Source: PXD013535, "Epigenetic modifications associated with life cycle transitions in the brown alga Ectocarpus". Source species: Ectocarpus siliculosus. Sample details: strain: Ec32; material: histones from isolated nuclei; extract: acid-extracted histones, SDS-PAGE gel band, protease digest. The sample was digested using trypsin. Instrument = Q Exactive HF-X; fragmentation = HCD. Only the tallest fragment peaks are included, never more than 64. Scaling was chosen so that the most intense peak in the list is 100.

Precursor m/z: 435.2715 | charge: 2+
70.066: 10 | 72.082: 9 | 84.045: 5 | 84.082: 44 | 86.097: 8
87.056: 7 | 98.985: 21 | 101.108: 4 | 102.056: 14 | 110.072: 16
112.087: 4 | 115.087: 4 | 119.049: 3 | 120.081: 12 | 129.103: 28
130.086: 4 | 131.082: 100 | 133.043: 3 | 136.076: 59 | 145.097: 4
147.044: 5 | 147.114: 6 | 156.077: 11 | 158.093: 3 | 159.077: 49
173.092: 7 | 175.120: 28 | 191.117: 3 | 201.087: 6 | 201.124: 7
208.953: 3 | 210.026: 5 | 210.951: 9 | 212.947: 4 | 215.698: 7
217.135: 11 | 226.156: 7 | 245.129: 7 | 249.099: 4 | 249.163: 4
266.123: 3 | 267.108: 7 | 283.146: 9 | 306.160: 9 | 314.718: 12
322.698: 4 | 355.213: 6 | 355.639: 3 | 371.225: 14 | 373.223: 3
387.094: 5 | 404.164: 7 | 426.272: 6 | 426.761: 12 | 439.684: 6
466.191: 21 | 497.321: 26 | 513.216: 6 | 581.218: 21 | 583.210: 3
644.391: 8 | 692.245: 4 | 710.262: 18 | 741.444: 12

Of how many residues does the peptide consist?
A total of 7 residues.

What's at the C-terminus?
Arginine, written R.

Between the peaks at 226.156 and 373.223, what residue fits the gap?
A residue mass of 147.068, that of phenylalanine (F), matches the observed gap of 147.067.

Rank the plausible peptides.
KPFPKPR
Estimated probability: 0.95

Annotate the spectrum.
84.08  imm(K-17)
175.12  y(1)
497.32  y(4)
371.23  y(6)^2
120.08  imm(F)
741.44  y(6)
426.76  p-17^2
70.07  imm(P)
644.39  y(5)
226.16  b(2)
426.27  p-18^2
355.21  b(3)-18
101.11  a(1)
112.09  imm(R-17)
322.70  y(5)^2
249.16  y(4)^2
373.22  b(3)
158.09  y(1)-17

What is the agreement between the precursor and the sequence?
+0.2 ppm, based on a calculated m/z of 435.2714.